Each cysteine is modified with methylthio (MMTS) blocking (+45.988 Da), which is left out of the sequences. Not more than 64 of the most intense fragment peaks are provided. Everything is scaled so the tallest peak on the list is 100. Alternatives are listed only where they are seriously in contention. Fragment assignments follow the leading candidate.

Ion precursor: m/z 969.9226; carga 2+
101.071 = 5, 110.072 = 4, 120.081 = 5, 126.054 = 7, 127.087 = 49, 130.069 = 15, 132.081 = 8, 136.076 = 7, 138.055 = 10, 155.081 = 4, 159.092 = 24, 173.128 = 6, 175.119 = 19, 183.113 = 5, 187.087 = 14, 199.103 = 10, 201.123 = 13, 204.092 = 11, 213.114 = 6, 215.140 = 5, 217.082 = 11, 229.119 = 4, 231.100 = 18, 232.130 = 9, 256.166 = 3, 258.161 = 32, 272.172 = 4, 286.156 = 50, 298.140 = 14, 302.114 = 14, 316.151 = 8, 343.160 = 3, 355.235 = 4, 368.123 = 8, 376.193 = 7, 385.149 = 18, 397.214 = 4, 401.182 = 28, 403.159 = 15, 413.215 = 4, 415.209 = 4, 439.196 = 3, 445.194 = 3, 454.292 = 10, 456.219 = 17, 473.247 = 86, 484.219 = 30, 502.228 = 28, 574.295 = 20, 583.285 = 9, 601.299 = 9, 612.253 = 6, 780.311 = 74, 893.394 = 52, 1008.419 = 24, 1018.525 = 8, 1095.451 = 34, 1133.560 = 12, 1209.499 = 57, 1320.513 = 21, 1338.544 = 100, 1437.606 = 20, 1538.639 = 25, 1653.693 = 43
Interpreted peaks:
- 1338.544: y(13)
- 473.247: y(5)
- 780.311: y(8)
- 1209.499: y(12)
- 893.394: y(9)
- 286.156: b(2)
- 127.087: int. PG-CO
- 1653.693: y(16)
- 1095.451: y(11)
- 258.161: a(2)
- 484.219: b(4)-H2O
- 401.182: b(3)
- 502.228: b(4)
- 1538.639: y(15)
- 159.092: imm W
- 1008.419: y(10)
- 1320.513: y(13)-H2O
- 1437.606: y(14)
- 574.295: y(6)
- 175.119: y(1)
- 385.149: int. WDT-H2O
- 456.219: y(5)-NH3
- 403.159: int. WDT
- 302.114: int. WD
- 298.140: int. DTV-H2O
- 201.123: int. TV
- 217.082: int. DT
- 583.285: b(5)-H2O
- 601.299: b(5)
- 316.151: int. DTV
- 376.193: y(4)
- 173.128: int. TV-CO
- 183.113: int. TV-H2O
- 229.119: int. VE
- 155.081: int. PG
- 445.194: int. DTVE
- 343.160: int. VEN
Leading candidate: VWDTVENSDIGCTPGSGR
Chance of being right: 99%
PTMs: only the fixed ones | Molecular formula: C79H123N23O30S2 | Explained intensity: 83% | Cleavages seen: 13 of 17 | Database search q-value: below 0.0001 | Measured neutral mass: 1937.831 Da

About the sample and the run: The sample is from Gallus gallus. Recorded for this sample: strain: specific-pathogen-free White Leghorn; material: spleen; time: 4 days post-infection. Digested with trypsin. Acquired on Q Exactive.